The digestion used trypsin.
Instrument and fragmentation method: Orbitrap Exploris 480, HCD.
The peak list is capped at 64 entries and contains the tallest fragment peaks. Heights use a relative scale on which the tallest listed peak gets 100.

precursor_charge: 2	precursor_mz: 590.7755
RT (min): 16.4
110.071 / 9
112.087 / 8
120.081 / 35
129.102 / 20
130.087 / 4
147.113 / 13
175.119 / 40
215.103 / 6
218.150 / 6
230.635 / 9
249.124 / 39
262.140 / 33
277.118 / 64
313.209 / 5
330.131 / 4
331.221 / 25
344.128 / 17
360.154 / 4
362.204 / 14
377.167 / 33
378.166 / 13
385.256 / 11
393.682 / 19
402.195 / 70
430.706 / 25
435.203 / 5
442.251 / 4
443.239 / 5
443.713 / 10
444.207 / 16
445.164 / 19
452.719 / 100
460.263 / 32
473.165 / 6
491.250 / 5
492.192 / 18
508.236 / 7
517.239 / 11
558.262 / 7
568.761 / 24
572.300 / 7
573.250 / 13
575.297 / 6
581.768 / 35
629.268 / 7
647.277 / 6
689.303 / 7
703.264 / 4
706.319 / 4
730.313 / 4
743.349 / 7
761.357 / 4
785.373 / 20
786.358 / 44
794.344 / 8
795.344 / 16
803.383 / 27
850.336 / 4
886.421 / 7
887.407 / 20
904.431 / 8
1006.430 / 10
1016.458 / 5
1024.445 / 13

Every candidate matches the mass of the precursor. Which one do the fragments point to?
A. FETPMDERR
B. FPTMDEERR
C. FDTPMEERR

Choose A, FETPMDERR.

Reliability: very strong, 99%
Fragment matches: y1+ (175.119), y2+ (331.221), y3+ (460.263), y6+ (803.383), y6++ (402.195), y7+ (904.431), y7++ (452.719), y8++ (517.239), b2+ (277.118), b3+ (378.166), b7+ (850.336), b8+ (1006.430), y2-H2O+ (313.209), y3-H2O+ (442.251), y3-NH3+ (443.239), y4-NH3+ (558.262), y5-NH3+ (689.303), y6-H2O+ (785.373), y6-NH3+ (786.358), y6-NH3++ (393.682), y7-H2O+ (886.421), y7-NH3+ (887.407), y7-H2O++ (443.713), y7-NH3++ (444.207), y8-H2O++ (508.236), b3-H2O+ (360.154), a2+ (249.124), parent-H2O++ (581.768), internal PMD (344.128), internal PMDER (629.268), immonium R-NH3 (112.087), immonium F (120.081)